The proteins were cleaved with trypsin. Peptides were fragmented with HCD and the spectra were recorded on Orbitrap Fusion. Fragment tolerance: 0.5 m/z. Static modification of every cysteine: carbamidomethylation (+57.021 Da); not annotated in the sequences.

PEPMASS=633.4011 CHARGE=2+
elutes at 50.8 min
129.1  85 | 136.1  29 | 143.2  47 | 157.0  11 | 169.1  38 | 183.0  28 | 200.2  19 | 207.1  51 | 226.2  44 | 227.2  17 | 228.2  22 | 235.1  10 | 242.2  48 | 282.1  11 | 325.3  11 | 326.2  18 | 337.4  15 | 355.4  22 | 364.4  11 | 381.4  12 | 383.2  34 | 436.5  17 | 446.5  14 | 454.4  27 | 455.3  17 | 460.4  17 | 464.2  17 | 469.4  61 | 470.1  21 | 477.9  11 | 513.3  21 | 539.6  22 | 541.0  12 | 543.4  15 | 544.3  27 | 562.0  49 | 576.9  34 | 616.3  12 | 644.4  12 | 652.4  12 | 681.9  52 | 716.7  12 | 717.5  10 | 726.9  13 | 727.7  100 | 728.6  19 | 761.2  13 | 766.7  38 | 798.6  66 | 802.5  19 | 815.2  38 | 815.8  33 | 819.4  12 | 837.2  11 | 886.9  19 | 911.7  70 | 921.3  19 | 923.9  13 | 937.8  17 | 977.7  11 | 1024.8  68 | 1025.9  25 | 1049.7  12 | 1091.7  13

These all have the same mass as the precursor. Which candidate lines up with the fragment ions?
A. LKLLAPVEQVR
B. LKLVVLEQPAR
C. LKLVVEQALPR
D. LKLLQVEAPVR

Best fit: A
b and y ion matches: 10 for A, 8 for B, 7 for C and 7 for D.

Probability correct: 99%
Explained peaks: 727.7 (y6), 911.7 (y8), 1024.8 (y9), 798.6 (y7), 242.2 (b2), 576.9 (y10^2), 1025.9 (y9 M+1), 355.4 (b3), 539.6 (b5), 728.6 (y6 M+1), 337.4 (b3-H2O), 1091.7 (b10), 364.4 (y6^2)